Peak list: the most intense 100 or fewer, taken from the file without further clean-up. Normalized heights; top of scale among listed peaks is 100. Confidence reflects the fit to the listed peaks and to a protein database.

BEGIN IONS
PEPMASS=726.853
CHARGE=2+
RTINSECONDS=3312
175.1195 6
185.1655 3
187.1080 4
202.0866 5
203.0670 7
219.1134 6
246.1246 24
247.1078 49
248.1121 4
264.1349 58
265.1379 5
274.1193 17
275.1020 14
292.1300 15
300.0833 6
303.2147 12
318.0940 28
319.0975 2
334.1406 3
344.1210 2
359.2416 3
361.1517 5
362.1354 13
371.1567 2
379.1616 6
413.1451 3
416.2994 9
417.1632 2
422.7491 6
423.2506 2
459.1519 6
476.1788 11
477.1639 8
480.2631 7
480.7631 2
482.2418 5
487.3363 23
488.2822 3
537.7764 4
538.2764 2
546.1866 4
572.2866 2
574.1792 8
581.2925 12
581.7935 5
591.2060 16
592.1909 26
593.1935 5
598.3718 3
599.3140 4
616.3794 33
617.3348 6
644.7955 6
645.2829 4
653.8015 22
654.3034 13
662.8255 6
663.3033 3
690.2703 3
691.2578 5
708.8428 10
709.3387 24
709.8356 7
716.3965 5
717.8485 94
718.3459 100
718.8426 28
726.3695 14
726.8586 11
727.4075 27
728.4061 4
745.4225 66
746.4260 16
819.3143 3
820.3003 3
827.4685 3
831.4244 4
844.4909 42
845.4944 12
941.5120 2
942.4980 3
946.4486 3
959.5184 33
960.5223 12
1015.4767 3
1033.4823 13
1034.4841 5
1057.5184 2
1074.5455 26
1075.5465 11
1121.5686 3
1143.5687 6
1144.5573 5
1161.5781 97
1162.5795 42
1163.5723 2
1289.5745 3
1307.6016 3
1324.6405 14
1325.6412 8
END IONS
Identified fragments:
mz,ion
718.35,p-NH3²⁺
1161.58,y10
717.85,p-H2O²⁺
745.42,y6
264.13,a2
1162.58,y10+i
844.49,y7
959.52,y8
616.38,y5
718.84,p-NH3²⁺+i
318.09,int(SDD)
1074.55,y9
592.19,b5-NH3
487.34,y4
653.80,b11²⁺
274.12,b2-H2O
746.43,y6+i
591.21,b5-H2O
292.13,b2
1324.64,y11
275.10,b2-NH3
362.14,b3-NH3
654.30,b11²⁺+i
960.52,y8+i
845.49,y7+i
581.29,y10²⁺
303.21,y2
1075.55,y9+i
726.86,p²⁺
476.18,b4-H2O
416.30,y3
477.16,b4-NH3
1325.64,y11+i
480.26,y8²⁺
203.07,int(SD)
1143.57,y10-H2O
422.75,y7²⁺
644.80,b11-H2O²⁺
662.83,y11²⁺
379.16,b3
300.08,int(SDD-H2O)
691.26,b6-NH3
361.15,b3-H2O
265.14,a2+i
581.79,y10²⁺+i
1144.56,y10-NH3
593.19,b5-NH3+i
537.78,y9²⁺
645.28,b11-NH3²⁺
942.50,y8-NH3
690.27,b6-H2O
819.31,b7-H2O
598.37,y5-H2O
820.30,b7-NH3
827.47,y7-NH3
1289.57,b11-NH3
423.25,y7²⁺+i
480.76,y8²⁺+i
1057.52,y9-NH3
941.51,y8-H2O
417.16,int(SDDV)
538.28,y9²⁺+i
319.10,int(SDD)+i
572.29,y10-H2O²⁺
Match: QYSDDVEEALRK
Confidence: almost certain, 99%
Calculated mass: 1451.6892 Da
Neutral mass: 1451.691 Da

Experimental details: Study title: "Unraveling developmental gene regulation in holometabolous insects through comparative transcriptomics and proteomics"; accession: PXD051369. The sample under study is from Bombyx mori. Sample conditions: material: whole animal; time: pupa, day 3 post-pupation; stage: pupa. Proteolysis was carried out with trypsin. These are HCD spectra acquired on Orbitrap Exploris 480.